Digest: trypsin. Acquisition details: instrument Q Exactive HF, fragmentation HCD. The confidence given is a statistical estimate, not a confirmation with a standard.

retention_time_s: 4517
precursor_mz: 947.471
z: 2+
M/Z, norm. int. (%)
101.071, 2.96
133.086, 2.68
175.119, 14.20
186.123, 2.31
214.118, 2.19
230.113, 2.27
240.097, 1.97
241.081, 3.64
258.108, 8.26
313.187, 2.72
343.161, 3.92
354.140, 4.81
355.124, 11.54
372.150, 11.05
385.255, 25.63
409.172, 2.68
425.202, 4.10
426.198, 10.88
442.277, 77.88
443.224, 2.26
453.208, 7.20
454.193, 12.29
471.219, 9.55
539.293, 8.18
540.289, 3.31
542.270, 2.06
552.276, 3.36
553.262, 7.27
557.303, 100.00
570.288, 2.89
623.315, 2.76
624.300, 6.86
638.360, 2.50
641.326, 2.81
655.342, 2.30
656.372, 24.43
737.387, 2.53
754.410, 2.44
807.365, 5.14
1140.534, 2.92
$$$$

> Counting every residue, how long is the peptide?
17 amino acid residues.

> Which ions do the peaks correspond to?
175.119 is y1+ +R, 385.255 is y3+ +PL, 442.277 is y4+ +G, 557.303 is y5+ +D, 656.372 is y6+ +V, 807.365 is y7+ +C(triox), 1140.534 is y10+ +LGY, 258.108 is b2+ +QE, 372.150 is b3+ +N, 471.219 is b4+ +V, 570.288 is b5+ +V, 641.326 is b6+ +A, 754.410 is b7+ +L, 539.293 is y5-H2O+, 638.360 is y6-H2O+, 240.097 is b2-H2O+, 241.081 is b2-NH3+, 354.140 is b3-H2O+, 355.124 is b3-NH3+, 453.208 is b4-H2O+, 454.193 is b4-NH3+, 552.276 is b5-H2O+, 553.262 is b5-NH3+, 623.315 is b6-H2O+, 624.300 is b6-NH3+, 737.387 is b7-NH3+, 101.071 is a1+, 230.113 is a2+, 443.224 is a4+, 186.123 is int NV-CO, 214.118 is int NV, 313.187 is int NVV, 343.161 is int ENV

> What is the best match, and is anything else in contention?
QENVVALLGYC(triox)VDGPLR [strong, 90%]